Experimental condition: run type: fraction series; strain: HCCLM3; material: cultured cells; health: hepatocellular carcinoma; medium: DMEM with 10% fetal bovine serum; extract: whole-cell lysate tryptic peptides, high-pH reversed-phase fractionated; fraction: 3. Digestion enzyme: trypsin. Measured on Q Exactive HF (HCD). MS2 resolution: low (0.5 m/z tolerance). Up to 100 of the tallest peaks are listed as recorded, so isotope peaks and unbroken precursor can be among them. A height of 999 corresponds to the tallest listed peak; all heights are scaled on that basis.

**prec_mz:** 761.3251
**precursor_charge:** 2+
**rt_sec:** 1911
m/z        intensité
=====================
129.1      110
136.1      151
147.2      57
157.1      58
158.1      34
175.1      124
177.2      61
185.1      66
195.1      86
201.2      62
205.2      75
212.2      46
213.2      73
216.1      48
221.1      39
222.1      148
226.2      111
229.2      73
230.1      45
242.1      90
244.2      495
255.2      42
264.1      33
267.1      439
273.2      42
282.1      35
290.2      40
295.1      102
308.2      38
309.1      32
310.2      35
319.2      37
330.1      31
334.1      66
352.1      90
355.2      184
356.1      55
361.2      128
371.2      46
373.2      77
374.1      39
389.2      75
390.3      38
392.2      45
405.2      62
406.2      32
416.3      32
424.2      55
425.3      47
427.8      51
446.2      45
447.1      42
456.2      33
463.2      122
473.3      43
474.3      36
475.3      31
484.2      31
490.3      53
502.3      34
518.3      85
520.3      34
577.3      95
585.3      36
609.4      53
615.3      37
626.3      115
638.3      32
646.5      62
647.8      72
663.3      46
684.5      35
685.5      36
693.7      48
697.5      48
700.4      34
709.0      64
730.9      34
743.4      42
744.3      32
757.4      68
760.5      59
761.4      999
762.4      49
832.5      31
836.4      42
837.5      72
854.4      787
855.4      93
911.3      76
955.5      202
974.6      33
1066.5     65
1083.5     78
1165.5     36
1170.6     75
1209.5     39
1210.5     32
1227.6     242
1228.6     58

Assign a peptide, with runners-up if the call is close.
MYGSQTPMYGSGSR [confident, 99%]

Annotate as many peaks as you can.
136.1: imm. Y; 157.1: y1-H2O; 175.1: y1; 244.2: y2-H2O; 267.1: a2; 295.1: b2; 319.2: y3; 334.1: b3-H2O; 352.1: b3; 389.2: y4-NH3; 406.2: y4; 446.2: y5-NH3; 463.2: y5; 609.4: y6-NH3; 626.3: y6; 757.4: y7; 836.4: y8-H2O; 837.5: y8-NH3; 854.4: y8; 855.4: y8+i; 955.5: y9; 1066.5: y10-NH3; 1083.5: y10; 1170.6: y11; 1209.5: y12-H2O; 1227.6: y12; 1228.6: y12+i

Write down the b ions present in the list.
b2 and b3.